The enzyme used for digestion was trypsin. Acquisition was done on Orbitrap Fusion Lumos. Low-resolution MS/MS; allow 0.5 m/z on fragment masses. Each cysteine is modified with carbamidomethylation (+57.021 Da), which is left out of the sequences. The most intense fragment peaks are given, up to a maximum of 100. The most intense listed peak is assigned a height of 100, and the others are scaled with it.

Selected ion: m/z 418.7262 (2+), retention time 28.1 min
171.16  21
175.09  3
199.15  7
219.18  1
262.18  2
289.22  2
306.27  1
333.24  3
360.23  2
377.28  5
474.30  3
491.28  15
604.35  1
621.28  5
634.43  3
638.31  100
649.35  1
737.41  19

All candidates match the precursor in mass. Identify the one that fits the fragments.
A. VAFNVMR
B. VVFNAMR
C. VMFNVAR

B, peptide VVFNAMR.

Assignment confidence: 99%
Peak labels:
a2 171.16
y1 175.09
b2 199.15
y2 306.27
y3-NH3 360.23
y3 377.28
y4-NH3 474.30
y4 491.28
y5-NH3 621.28
a6 634.43
y5 638.31
y6 737.41